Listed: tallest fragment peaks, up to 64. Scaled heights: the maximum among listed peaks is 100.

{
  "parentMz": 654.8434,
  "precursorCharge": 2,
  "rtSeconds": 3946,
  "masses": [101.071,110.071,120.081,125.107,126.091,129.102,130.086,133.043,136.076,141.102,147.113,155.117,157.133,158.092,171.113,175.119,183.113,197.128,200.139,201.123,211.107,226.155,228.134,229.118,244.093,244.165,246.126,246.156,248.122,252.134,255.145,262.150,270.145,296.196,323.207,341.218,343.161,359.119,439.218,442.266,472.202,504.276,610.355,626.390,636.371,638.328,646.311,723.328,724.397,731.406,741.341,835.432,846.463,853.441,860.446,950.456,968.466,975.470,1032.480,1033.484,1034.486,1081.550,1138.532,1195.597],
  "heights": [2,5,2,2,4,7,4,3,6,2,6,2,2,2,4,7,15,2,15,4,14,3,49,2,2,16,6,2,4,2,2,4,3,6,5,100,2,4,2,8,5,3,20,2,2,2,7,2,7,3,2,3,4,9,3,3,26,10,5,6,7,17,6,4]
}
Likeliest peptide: LNIDENPATPPK
Confidence in the match: near certain
Not ruled out: none close
Formula: C57H93N15O20
Monoisotopic mass: 1307.6721 Da
Matched intensity: 69%
Cleavages seen: 10 of 11
Residues the ladder does not order: P7-A8
Explained peaks: {"b3": 341.218, "b2": 228.134, "b9": 968.466, "y6": 610.355, "y10": 1081.550, "y2": 244.165, "a2": 200.139, "b2-NH3": 211.107, "y8": 853.441, "y4": 442.266, "y1-H2O": 129.102, "y7": 724.397, "y1": 147.113, "b3-H2O": 323.207, "int(NIDE)": 472.202, "y11": 1195.597, "int(DEN)": 359.119, "y1-NH3": 130.086, "int(ID-CO)": 201.123, "y2-H2O": 226.155, "y8-H2O": 835.432, "int(PAT)": 270.145, "b9-H2O": 950.456, "b4-NH3": 439.218, "int(PAT-H2O)": 252.134, "int(NID)": 343.161, "int(ID)": 229.118, "int(EN)": 244.093}

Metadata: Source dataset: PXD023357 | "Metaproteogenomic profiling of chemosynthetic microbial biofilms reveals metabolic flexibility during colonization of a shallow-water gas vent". Sample details: organism: microbial mat metagenome (Epsilon- and Gammaproteobacteria); material: filamentous microbial biofilm; setting: shallow-water marine gas vent, about 3 m depth; extract: total protein, Laemmli buffer and urea, in-gel trypsin digest; method: label-free nanoLC-MS/MS, C18, Q Exactive HF, data-dependent acquisition. The protease here was trypsin.